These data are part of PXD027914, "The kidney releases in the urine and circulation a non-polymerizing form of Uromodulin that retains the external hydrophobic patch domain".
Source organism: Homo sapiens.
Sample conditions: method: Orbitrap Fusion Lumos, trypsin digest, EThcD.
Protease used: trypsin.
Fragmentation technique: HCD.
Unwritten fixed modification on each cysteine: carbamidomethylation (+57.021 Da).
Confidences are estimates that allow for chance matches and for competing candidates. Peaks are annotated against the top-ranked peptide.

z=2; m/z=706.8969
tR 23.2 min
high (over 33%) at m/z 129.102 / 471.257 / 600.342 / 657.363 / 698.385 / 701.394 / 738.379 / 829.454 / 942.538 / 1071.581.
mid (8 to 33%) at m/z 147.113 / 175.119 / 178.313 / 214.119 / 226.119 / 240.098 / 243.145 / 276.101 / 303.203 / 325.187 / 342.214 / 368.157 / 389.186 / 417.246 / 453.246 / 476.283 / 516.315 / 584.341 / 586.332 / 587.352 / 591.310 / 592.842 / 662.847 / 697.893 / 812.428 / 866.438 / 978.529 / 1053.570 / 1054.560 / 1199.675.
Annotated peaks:
ion	m/z
y(9)	942.538
y(10)	1071.581
y(11)^2	600.342
y(8)	829.454
y(12)^2	657.363
p-NH3^2	698.385
y(1)-H2O	129.102
b(4)	471.257
y(7)	701.394
y(4)	417.246
y(11)	1199.675
b(5)	584.341
b(2)	214.119
y(1)	147.113
y(8)-NH3	812.428
b(3)	342.214
b(4)-H2O	453.246
internal-NK	243.145
b(3)-NH3	325.187
y(6)	587.352
y(3)	303.203
y(5)	516.315
p-H2O^2	697.893
y(10)-NH3	1054.560
y(10)-H2O	1053.570
b(9)-H2O	978.529
Sequences that fit: {"VNKEIQNAVNGVK": 0.99}
Elemental formula: C60H105N19O20
Intensity explained: 76%
Bond coverage: 11 of 12
Measured neutral mass: 1411.779 Da
Cleavage: one end was not made by the enzyme
Stretches of unproven order: G11-V12